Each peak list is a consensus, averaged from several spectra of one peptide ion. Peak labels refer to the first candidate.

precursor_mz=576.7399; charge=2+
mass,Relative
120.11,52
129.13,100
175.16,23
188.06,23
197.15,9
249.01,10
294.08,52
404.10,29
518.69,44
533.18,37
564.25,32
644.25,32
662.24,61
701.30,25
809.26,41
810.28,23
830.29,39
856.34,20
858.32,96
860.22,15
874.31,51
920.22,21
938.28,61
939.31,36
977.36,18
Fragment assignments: 129.13: y1-H2O | 662.24: y6 | 938.28: y8 | 809.26: y7 | 533.18: y5 | 939.31: y8 13C | 404.10: y4 | 810.28: y7 13C | 920.22: y8-H2O | 860.22: b7-H2O | 197.15: b2-H2O
ID: DVEM[Oxidation]EEEAGK, secure, 99%
Modified residues: oxidation on M4
Chemical formula: C45H73N11O22S
Share of listed intensity explained: 45%
Order not fixed by the main ion series: D1-V2, E7-K10

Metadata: Derived from Zea mays. Fragment ions were generated by HCD. MS2 resolution: low (0.5 m/z tolerance).